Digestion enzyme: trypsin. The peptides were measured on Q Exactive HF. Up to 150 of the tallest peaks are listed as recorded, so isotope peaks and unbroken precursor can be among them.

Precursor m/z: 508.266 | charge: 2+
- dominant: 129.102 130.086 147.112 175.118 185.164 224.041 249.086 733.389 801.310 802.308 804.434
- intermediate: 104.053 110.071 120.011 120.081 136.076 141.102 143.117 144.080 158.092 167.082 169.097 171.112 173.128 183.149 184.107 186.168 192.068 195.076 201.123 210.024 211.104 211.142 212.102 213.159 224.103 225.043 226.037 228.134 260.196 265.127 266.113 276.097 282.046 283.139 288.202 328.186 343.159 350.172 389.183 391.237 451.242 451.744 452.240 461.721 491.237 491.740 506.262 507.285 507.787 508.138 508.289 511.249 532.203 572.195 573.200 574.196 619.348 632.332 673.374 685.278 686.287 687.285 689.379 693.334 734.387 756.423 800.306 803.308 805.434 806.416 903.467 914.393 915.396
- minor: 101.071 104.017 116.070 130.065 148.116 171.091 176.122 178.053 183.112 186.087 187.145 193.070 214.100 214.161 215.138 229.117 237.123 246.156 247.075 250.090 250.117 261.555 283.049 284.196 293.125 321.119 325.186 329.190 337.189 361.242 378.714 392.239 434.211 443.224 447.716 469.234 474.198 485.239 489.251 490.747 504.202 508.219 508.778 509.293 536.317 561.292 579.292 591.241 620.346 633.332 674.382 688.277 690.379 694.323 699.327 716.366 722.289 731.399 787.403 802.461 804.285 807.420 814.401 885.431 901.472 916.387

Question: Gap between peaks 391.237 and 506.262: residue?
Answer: The match is aspartate (D): gap 115.025, residue mass 115.027.

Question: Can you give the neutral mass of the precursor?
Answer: By the relation M = (m/z − 1.00728) × 2, M is 1014.517 Da.

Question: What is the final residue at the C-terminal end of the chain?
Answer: Lysine, written K.

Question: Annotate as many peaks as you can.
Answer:
imm M 104.053
y(1)-H2O 129.102
y(1)-NH3 130.086
y(1) 147.112
y(1) isotope 148.116
a(2) 184.107
b(2)-NH3 195.076
b(2) 212.102
y(2) 260.196
b(3)-H2O 265.127
b(3)-NH3 266.113
b(3) 283.139
int NLD 343.159
y(3) 391.237
y(3) isotope 392.239
y(8) 2+ 451.242
y(8) 2+ isotope 451.744
int NLDM 474.198
y(4) 506.262
int PANLD 511.249
y(5) 619.348
y(5) isotope 620.346
y(6)-NH3 716.366
y(6) 733.389
y(6) isotope 734.387
y(7)-NH3 787.403
y(8) 901.472

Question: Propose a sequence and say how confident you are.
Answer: NPANLDMLK (99%)

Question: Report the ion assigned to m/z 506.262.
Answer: m/z: 506.262 | Ion: y(4) | Description: the last 4 residues (DMLK), charge 1+